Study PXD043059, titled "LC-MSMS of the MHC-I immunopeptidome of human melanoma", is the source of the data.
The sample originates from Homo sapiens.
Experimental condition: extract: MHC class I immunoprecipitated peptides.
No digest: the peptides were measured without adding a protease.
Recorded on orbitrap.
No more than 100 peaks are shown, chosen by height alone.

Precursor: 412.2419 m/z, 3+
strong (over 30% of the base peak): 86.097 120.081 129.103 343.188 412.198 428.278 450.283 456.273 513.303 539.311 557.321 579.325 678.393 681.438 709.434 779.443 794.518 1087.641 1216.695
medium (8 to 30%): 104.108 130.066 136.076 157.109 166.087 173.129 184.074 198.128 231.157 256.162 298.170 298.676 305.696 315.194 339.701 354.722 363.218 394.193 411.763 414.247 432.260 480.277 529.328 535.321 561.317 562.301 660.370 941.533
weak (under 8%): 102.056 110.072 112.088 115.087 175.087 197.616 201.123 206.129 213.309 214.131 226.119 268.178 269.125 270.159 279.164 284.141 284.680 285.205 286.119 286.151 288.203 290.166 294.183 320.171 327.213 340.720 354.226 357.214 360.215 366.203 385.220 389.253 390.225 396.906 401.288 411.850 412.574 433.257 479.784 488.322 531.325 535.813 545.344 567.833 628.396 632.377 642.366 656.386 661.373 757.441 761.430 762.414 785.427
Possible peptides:
- RWLTVERKF, probability 99%
Taxon: Homo sapiens | Measured neutral mass: 1233.704 Da
Labelled peaks:
166.087	y1
294.183	y2
450.283	y3
579.325	y4
290.166	y4^2
678.393	y5
339.701	y5^2
779.443	y6
390.225	y6^2
343.188	b2
456.273	b3
557.321	b4
279.164	b4^2
656.386	b5
785.427	b6
941.533	b7
535.321	b8^2
433.257	y3-NH3
561.317	y4-H2O
562.301	y4-NH3
761.430	y6-H2O
762.414	y6-NH3
539.311	b4-H2O
270.159	b4-H2O^2
315.194	a2
428.278	a3
529.328	a4
628.396	a5
757.441	a6
173.129	internal TV-CO
201.123	internal TV
285.205	internal RK
286.151	internal ER
385.220	internal VER
414.247	internal ERK
86.097	imm(L/I)
102.056	imm(E)
112.088	imm(R-NH3)
120.081	imm(F)